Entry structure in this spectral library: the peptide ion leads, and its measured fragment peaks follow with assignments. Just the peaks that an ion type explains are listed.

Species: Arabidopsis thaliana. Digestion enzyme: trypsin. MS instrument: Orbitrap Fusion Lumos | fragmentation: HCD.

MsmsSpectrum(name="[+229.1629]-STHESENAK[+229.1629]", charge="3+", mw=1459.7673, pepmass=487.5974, MZ=np.array([110.0714, 189.0870, 199.0714, 217.0823, 230.1705, 269.1532, 278.1584, 317.2028, 342.6801, 376.2766, 377.1912, 386.1964, 390.2555, 400.2401, 418.2507, 441.7119, 447.3136, 450.7166, 481.5931, 481.9247, 507.7391, 527.3131, 537.2980, 544.3307, 555.3099, 561.3571, 656.3604, 672.3899, 673.3744, 684.3528, 690.3988, 759.4210, 760.4048, 777.4310, 888.4626, 889.4541, 906.4734]), h=np.array([7361, 738, 1308, 781, 9083, 517, 9941, 1545, 9208, 10000, 5709, 5557, 1252, 1497, 8753, 2167, 7335, 1174, 1314, 1569, 672, 3080, 743, 1172, 7361, 7460, 885, 959, 1356, 1377, 2429, 547, 1299, 5630, 825, 556, 1519]), ann=["Imm-H", "internal-ES-28", "internal-ES-18", "internal-ES", "cleaved tag", "b3-18^2", "b3^2", "b1", "b4^2", "y1", "b5-18^2", "b5^2", "a2", "b2-18", "b2", "b6-18^2", "y2", "b6^2", "p-18^3", "p-17^3", "b7^2", "a3", "b3-18", "y3-17", "b3", "y3", "a4", "y4-18", "y4-17", "b4", "y4", "y5-18", "y5-17", "y5", "y6-18", "y6-17", "y6"])
Certainty: 99%

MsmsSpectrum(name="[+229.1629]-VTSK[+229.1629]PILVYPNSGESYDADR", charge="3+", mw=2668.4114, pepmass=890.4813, MZ=np.array([136.0752, 175.1185, 212.1026, 230.1698, 301.2437, 329.2386, 361.1828, 430.2842, 437.7920, 476.2116, 542.8610, 546.3442, 597.2399, 599.4029, 605.7532, 648.9371, 687.2835, 726.3056, 730.4691, 836.0189, 874.5794, 884.4748, 912.3718, 999.4036, 1056.7152, 1084.7147, 1113.4448, 1171.0941, 1193.4785, 1197.8011, 1210.4984, 1296.8678, 1373.5621, 1459.9297, 1472.6311, 1585.7120, 1795.8531]), h=np.array([621, 2851, 662, 4473, 973, 1338, 3127, 346, 2978, 414, 5778, 343, 642, 9276, 855, 10000, 469, 1168, 4714, 590, 1099, 364, 791, 1546, 488, 594, 1735, 675, 684, 1236, 7919, 1174, 2641, 625, 1511, 878, 1283]), ann=["Imm-Y", "y1", "internal-PN", "cleaved tag", "a1", "b1", "y3", "b2", "b4^2", "y4", "b6^2", "internal-TSK[+229.1629]", "y11-17^2", "b7^2", "y11^2", "b8^2", "y12^2", "y6", "b9^2", "b11^2", "b4", "p-18^3", "y8", "y9", "a6", "b6", "y10", "y19^2", "y11-17", "b7", "y11", "b8", "y12", "b9", "y13", "y14", "y16"])
Certainty: 99%

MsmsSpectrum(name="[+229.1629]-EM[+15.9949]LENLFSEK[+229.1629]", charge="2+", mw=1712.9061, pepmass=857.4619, MZ=np.array([120.0809, 230.1704, 331.2187, 359.2133, 376.2766, 442.2509, 505.3193, 506.2496, 555.3349, 591.3406, 592.3514, 619.3331, 684.3783, 739.4205, 748.3798, 798.4203, 825.4630, 848.4589, 852.5046, 862.4191, 911.5051, 949.5196, 966.5474, 975.5033, 1058.5730, 1095.5884, 1122.5690, 1145.6041, 1208.6769, 1274.6519, 1291.7090]), h=np.array([155, 2446, 728, 1042, 1473, 407, 466, 253, 392, 190, 980, 116, 643, 966, 151, 783, 10000, 241, 473, 294, 661, 118, 688, 211, 542, 447, 140, 193, 373, 333, 640]), ann=["Imm-F", "cleaved tag", "a1", "b1", "y1", "b2-64", "y2", "b2", "b3-64", "a3", "y3", "b3", "b4-64", "y4", "b4", "b5-64", "p-64^2", "p-18^2", "y5", "b5", "b6-64", "y6-17", "y6", "b6", "b7-64", "y7", "b7", "b8-64", "y8", "b9-64", "y9-64"])
Certainty: 99%

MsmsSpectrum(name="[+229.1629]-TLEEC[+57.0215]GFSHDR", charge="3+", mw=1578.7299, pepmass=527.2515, MZ=np.array([110.0711, 120.0807, 133.0429, 175.1188, 214.1059, 218.0594, 225.0982, 230.1701, 248.6169, 257.6223, 290.1460, 303.2218, 331.1561, 331.2180, 340.1251, 359.6674, 410.1778, 416.3087, 426.2913, 427.2052, 431.1704, 439.6818, 444.3024, 497.2108, 514.2371, 545.3507, 573.3450, 661.3058, 674.3929, 684.3781, 701.3024, 702.3878, 718.3271, 834.4241, 861.3339, 862.4187, 878.3574, 891.4476, 901.4265, 919.4402, 989.3841, 1007.4012, 1135.5352]), h=np.array([2646, 3884, 3047, 3735, 1501, 435, 792, 3384, 296, 1577, 1633, 493, 945, 2157, 387, 977, 506, 635, 320, 2482, 675, 552, 6123, 523, 7358, 1412, 10000, 2561, 1464, 470, 676, 6152, 6880, 560, 438, 1050, 2491, 349, 541, 2720, 349, 574, 335]), ann=["Imm-H", "Imm-F", "Imm-C(cam)", "y1", "y3^2", "internal-C[+57.0215]G", "internal-SH", "cleaved tag", "y4-18^2", "y4^2", "y2", "a1", "y5^2", "b1", "internal-SHD", "y6^2", "y3-17", "a2", "b2-18", "y3", "y7-17^2", "y7^2", "b2", "y4-17", "y4", "a3", "b3", "y5", "a4", "b4-18", "y6-17", "b4", "y6", "a5", "y7-17", "b5", "y7", "a6", "b6-18", "b6", "y8-18", "y8", "b8-18"])
Certainty: 99%

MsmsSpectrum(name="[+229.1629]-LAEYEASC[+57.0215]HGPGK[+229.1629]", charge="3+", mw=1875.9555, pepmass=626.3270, MZ=np.array([110.0714, 133.0434, 136.0759, 195.0876, 230.1706, 315.2606, 343.2551, 362.7194, 376.2768, 433.2989, 521.7722, 530.3521, 543.3347, 587.3732, 645.8036, 674.3149, 706.3990, 724.4316, 767.8644, 835.4421, 884.4687, 906.4811, 975.5005, 993.5105, 1125.5471, 1135.5327, 1136.5321, 1153.5426]), h=np.array([5843, 755, 4499, 767, 6244, 1222, 2064, 1635, 4622, 2085, 445, 6413, 2178, 10000, 664, 1389, 1617, 1385, 747, 3303, 450, 1924, 1161, 1951, 1306, 1019, 1145, 2575]), ann=["Imm-H", "Imm-C(cam)", "Imm-Y", "internal-HG", "cleaved tag", "a1", "b1", "y5^2", "y1", "y2", "y8^2", "y3", "b3", "y4", "b9^2", "b10^2", "b4", "y5", "y12^2", "b5", "y6", "b6", "b7-18", "b7", "a8", "b8-18", "b8-18 M+1", "b8"])
Certainty: 99%